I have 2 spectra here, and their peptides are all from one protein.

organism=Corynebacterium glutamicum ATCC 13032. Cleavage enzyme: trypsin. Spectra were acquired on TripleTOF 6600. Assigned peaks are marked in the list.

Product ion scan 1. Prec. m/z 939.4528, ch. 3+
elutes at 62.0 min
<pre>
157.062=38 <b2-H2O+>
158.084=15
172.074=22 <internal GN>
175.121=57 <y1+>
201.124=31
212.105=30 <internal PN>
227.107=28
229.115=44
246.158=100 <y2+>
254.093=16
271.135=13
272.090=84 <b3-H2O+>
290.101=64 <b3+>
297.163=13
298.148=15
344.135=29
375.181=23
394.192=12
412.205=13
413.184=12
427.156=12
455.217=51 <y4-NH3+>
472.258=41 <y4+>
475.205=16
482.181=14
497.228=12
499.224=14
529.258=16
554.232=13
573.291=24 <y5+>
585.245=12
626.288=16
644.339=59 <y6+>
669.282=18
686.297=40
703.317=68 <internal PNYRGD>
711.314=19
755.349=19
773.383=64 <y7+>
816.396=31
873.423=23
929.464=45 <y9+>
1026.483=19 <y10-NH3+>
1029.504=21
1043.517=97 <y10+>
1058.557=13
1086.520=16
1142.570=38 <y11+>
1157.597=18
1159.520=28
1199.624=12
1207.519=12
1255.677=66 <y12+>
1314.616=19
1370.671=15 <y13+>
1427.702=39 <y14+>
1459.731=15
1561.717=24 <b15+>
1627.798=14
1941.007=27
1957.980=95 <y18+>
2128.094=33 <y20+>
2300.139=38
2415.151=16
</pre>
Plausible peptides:
* SSDLDGNGLPNYRGDIVNGVEATPEAR (0.99)

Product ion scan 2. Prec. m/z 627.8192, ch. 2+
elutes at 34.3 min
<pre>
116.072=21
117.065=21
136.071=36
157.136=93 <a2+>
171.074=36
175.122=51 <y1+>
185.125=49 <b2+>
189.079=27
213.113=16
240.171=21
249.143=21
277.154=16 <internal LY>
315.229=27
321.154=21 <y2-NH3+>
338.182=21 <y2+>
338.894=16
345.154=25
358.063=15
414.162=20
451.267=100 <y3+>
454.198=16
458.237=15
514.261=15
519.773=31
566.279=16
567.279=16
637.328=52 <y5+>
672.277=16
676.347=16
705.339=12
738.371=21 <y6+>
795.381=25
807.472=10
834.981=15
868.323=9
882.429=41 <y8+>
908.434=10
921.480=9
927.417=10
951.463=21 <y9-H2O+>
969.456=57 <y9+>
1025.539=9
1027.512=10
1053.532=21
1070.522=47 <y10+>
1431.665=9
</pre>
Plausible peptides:
* ALTSSGTADLYR (0.99)

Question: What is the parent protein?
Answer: Phospho-2-dehydro-3-deoxyheptonate aldolase (Cgl2178, Q8NNL5).

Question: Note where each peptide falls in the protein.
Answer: SSDLDGNGLPNYRGDIVNGVEATPEAR (136-162), ALTSSGTADLYR (185-196).

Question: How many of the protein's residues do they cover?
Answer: 39 of 462 amino acid residues (8%).